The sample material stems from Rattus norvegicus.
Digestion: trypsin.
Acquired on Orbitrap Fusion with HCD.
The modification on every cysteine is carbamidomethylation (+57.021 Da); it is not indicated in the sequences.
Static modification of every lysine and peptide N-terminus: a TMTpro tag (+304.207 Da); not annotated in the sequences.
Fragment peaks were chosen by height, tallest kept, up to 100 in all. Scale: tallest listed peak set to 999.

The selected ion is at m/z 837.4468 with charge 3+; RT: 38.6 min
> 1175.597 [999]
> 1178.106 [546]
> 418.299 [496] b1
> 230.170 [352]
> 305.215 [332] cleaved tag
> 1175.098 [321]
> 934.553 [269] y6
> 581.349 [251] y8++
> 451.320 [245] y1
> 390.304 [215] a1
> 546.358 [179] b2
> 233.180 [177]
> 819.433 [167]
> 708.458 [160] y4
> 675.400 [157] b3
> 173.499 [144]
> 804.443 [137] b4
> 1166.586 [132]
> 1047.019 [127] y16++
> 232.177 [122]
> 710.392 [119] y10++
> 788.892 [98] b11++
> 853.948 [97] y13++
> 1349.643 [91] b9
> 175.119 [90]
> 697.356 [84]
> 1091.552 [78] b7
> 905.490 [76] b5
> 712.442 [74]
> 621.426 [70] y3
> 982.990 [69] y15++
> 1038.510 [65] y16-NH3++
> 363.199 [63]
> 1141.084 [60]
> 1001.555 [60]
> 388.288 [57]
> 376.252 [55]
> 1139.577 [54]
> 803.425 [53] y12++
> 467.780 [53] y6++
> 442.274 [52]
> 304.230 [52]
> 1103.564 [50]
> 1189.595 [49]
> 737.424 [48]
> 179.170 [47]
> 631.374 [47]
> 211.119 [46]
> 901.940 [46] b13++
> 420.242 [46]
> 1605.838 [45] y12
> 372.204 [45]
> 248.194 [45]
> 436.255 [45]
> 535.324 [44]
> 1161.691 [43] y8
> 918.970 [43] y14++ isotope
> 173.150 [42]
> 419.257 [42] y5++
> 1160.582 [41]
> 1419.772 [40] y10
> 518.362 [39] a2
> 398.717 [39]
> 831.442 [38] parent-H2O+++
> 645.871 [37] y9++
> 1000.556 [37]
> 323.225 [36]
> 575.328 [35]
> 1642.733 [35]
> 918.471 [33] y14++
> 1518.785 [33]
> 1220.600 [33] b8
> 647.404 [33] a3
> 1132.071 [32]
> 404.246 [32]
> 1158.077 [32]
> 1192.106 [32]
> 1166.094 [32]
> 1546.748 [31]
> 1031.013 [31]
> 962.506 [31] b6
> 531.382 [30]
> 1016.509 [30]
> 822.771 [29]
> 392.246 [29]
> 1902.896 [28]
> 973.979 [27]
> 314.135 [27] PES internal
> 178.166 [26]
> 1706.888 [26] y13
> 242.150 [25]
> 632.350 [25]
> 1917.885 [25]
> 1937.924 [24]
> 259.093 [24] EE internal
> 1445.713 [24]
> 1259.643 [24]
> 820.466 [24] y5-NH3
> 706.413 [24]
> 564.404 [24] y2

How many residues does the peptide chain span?
It contains 17 residues.

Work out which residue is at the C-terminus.
Lysine (K)

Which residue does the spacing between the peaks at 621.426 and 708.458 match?
For a gap of 87.032, the match is serine (S), with residue mass 87.032.

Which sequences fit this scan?
LQEETGEEEARPESGLK (confidence 99%)

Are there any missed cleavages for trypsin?
Zero.

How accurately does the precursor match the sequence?
Taking 837.4458 as the calculated m/z, the error equals +1.1 ppm.